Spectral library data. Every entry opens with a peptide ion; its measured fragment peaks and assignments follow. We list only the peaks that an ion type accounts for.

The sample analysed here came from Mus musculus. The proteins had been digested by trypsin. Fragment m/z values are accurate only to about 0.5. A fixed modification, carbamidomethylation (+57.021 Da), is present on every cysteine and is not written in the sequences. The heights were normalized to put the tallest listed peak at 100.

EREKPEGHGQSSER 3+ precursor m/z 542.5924
175.2 38 = y1
429.0 63 = y8^2
478.3 60 = y4
482.2 56 = b8^2
493.9 39 = y9^2
510.9 23 = b9^2
536.9 93 = parent-18^3
606.2 48 = y5 or y11^2
663.3 100 = y6
664.4 42 = y6+i
769.5 27 = b6
857.5 29 = y8
Estimated confidence: 0.99

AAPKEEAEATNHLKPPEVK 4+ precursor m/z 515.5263
246.2 39 = y2
472.3 21 = y4
497.7 35 = b14^3
531.4 23 = y9^2
569.4 100 = y5
570.4 41 = y5+i
607.6 32 = y16^3
617.5 40 = y11^2
640.0 51 = y17^3
682.2 23 = y12^2 or b13^2
697.5 30 = y6
717.6 15 = y13^2
782.2 18 = y14^2
810.6 16 = y7
846.7 45 = y15^2
Estimated confidence: 0.99